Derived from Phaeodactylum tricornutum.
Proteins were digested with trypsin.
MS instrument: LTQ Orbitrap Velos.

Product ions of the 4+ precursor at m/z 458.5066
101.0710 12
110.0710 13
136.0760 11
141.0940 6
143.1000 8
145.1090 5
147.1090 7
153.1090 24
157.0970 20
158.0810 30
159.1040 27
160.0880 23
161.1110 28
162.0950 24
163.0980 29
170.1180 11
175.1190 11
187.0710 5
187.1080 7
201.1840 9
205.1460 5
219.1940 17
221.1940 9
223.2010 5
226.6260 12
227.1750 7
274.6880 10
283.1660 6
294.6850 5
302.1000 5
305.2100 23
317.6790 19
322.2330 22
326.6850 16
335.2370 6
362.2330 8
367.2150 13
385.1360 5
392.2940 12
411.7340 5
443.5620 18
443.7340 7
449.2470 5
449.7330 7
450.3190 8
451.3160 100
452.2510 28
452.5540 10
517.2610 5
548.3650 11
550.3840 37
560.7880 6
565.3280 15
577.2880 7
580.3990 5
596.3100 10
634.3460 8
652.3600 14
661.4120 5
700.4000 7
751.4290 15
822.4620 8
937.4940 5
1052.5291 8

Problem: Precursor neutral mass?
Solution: Multiplying (m/z − 1.00728) by 4 gives a neutral mass of 1829.997 Da.

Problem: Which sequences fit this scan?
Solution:
  [iTRAQ8plex]-M[Oxidation]ISVADDTQVK[iTRAQ8plex]	99%

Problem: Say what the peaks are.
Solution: 101.0710 Imm-Q, 305.2100 cleaved tag, 451.3160 y1+, 452.2510 b1+, 550.3840 y2+, 565.3280 b2+, 634.3460 b3-H2O+, 652.3600 b3+, 661.4120 y3-NH3+, 751.4290 b4+, 822.4620 b5+, 937.4940 b6+, 1052.5291 b7+